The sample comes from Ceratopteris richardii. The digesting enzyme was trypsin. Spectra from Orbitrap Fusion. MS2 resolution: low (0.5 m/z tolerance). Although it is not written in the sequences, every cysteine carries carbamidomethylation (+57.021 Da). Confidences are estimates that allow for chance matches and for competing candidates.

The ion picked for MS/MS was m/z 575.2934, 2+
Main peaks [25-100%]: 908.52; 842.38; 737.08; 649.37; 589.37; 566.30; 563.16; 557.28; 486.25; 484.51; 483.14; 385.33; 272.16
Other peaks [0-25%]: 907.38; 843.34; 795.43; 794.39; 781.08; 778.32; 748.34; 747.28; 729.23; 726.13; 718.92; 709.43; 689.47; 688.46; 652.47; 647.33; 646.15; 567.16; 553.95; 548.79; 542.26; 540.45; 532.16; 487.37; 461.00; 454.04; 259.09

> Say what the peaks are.
272.16 y2 +PR | 385.33 y3 +L | 486.25 y4 +T | 649.37 y5 +Y | 778.32 y6 +E | 907.38 y7 +E | 483.14 b4-H2O | 646.15 b5-H2O | 747.28 b6-H2O | 566.30 parent-H2O++ | 487.37 y4 iso1 | 748.34 b6-H2O iso1

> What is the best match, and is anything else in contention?
EIEEYTLPR (confident, 99%)